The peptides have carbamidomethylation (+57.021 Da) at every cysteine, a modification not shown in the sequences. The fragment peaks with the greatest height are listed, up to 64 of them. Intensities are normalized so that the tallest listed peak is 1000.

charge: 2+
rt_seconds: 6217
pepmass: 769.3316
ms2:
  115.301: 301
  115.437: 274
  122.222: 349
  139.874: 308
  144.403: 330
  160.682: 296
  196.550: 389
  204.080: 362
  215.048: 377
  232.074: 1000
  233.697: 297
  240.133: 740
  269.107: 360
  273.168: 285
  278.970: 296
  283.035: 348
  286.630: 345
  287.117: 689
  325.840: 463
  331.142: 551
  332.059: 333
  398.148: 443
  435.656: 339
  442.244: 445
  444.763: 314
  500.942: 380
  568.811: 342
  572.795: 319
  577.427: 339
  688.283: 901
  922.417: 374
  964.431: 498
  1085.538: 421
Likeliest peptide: ACVNEYLSWQHM [0.90]
PTMs: only the fixed ones
Elemental formula: C67H96N18O20S2
Calculated monoisotopic mass: 1536.6490 Da
Backbone bonds with an ion: 5 of 11
Species: Sparus aurata
Specificity: one end was not made by the enzyme
Order taken from the database: A1-C2, N4-E5, Y6-L7, S8-Q10, H11-M12
Fragment matches:
232.074 → b2
688.283 → y5
287.117 → y2
331.142 → b3
964.431 → y7
398.148 → y3-NH3
204.080 → a2
269.107 → y2-H2O

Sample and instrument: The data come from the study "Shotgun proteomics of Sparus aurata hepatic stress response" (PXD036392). Taxonomy: Sparus aurata. Experimental condition: material: liver; trial: net handling; time: 45 days. enzyme=trypsin. The instrument was Q Exactive.